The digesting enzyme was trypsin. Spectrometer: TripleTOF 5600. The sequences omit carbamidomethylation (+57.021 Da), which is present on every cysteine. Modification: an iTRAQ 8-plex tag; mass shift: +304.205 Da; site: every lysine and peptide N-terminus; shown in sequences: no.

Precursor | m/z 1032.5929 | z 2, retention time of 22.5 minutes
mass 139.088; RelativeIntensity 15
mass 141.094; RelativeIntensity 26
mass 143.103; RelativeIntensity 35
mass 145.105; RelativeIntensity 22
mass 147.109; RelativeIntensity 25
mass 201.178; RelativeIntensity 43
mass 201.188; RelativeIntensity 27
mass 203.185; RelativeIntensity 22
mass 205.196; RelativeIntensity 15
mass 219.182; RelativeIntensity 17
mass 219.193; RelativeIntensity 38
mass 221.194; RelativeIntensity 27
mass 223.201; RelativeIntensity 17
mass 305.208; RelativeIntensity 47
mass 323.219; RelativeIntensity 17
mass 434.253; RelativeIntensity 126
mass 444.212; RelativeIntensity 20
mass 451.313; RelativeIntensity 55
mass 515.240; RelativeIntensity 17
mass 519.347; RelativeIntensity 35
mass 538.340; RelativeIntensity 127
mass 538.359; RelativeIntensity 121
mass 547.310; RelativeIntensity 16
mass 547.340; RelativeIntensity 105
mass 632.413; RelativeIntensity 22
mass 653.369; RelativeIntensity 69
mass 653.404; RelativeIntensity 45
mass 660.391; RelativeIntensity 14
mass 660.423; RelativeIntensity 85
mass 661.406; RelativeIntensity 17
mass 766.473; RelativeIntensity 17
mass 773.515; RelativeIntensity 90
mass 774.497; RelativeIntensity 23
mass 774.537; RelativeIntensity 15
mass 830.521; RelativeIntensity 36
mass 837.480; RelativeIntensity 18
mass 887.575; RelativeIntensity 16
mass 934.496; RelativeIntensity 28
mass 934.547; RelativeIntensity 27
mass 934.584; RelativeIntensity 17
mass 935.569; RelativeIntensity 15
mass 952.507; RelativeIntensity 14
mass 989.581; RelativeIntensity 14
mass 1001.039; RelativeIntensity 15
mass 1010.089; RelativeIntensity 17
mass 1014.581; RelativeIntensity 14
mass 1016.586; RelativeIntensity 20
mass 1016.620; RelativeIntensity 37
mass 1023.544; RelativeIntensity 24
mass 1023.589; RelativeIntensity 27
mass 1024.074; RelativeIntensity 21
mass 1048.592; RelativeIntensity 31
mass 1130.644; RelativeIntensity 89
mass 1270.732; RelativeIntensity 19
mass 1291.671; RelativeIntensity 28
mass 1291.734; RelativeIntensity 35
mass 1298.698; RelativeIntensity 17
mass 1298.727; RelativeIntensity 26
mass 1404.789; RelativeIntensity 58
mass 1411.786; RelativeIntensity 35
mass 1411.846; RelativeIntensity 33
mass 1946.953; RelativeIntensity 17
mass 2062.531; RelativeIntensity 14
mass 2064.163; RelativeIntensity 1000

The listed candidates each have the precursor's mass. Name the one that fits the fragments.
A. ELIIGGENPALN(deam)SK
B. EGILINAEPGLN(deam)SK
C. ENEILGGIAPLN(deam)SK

Candidate A. The number of matched b and y ions is 17 for A, 8 for B and 9 for C.

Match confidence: very high, 99%
Ions assigned: 451.313 y1+ +K; 538.359 y2+ +S; 653.369 y3+ +N(deam); 766.473 y4+ +L; 934.547 y6+ +PA; 1048.592 y7+ +N; 1291.671 y10+ +GGE; 1404.789 y11+ +I; 434.253 b1+ +E; 547.340 b2+ +L; 660.423 b3+ +I; 773.515 b4+ +I; 830.521 b5+ +G; 1016.586 b7+ +GE; 1130.644 b8+ +N; 1298.727 b10+ +PA; 1411.786 b11+ +L; 519.347 a2+; 1270.732 a10+; 1023.589 prec-H2O++; 1024.074 prec-NH3++